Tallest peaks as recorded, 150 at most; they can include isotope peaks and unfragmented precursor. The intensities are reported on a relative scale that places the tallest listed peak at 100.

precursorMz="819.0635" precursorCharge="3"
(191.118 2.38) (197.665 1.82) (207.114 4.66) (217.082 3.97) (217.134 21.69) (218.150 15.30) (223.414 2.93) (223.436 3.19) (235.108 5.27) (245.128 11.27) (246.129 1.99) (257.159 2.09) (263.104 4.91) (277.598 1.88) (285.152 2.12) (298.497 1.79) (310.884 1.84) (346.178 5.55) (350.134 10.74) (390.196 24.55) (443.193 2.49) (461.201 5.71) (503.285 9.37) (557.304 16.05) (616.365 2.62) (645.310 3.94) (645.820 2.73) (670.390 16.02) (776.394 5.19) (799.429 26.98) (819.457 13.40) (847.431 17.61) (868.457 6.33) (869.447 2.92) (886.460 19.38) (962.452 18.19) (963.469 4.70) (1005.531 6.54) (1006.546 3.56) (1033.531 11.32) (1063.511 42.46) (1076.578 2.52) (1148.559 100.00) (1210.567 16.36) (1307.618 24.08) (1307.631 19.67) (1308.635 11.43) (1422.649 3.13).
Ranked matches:
  VRVSDIESFDPFTDAC(cam)LLGDAK (confidence 0.99)
Modified residues: carbamidomethylation on C16
Chemical formula: C107H167N27O37S
Share of listed intensity explained: 87%
Cleavages seen: 15 of 21
Observed mass: 2454.169 Da
Order not shown by the fragments: V1-D5, G19-D20, A21-K22
Fragment matches:
218.150  y2
390.196  y4
503.285  y5
616.365  y6
776.394  y7
847.431  y8
962.452  y9
1063.511  y10
1210.567  y11
1307.631  y12
1422.649  y13
557.304  b5
670.390  b6
799.429  b7
886.460  b8
1033.531  b9
1148.559  b10
645.310  y12-H2O++
868.457  b8-H2O
869.447  b8-NH3
1005.531  a9
207.114  int SF-CO
217.082  int ES
217.134  int PF-CO
235.108  int SF
245.128  int PF
263.104  int FD
346.178  int PFT
350.134  int SFD
461.201  int DPFT
246.129  int PF M+1
1308.635  y12 M+1

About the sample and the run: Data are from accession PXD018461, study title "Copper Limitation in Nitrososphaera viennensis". The origin of the sample is Nitrososphaera viennensis EN76. Sample details: strain: EN76; material: cells; treatment: copper limitation (TETA chelator); time: 13 days; extract: TRIzol protein extract. The protein sample was treated with trypsin for digestion. Spectrometer: Q Exactive Plus. Note that fragments of known charge are reported as if singly charged.